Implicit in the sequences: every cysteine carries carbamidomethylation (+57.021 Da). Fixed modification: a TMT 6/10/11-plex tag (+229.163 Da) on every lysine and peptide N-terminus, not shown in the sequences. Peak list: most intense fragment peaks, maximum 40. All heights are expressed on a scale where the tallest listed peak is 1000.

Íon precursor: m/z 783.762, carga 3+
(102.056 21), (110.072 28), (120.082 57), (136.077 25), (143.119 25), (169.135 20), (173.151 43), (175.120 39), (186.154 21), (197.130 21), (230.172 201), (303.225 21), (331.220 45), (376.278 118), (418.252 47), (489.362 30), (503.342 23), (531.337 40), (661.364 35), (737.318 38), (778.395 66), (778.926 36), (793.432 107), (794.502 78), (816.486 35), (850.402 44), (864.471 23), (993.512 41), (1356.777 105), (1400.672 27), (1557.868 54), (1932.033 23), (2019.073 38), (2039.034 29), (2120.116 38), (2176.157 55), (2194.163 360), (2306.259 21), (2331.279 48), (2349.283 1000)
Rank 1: TSIFDAEAGIALDGTFIK with a sodium ion in place of a proton (+21.982 Da) (unlocalised) (confidence 0.90)
Labelled peaks: precursor = 2349.283 | cleaved tag = 230.172 | y1 = 376.278 | b5 = 793.432 | y11 = 1356.777 | y5 = 794.502 | F immonium = 120.082 | b2 = 418.252 | b1 = 331.220 | b7 = 993.512 | b3 = 531.337 | y17 = 2019.073 | y13 2+ = 778.926 | y2 = 489.362 | a3 = 503.342 | y16 = 1932.033 | b6 = 864.471 | a1 = 303.225 | E immonium = 102.056

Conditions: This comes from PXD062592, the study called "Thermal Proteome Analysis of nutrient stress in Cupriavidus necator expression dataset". Species of origin: Cupriavidus necator H16. Recorded for this sample: strain: H16; material: cells. Digested with trypsin. The spectra were recorded on Q Exactive. Fragments with a clear isotope pattern were recalculated as singly charged ions.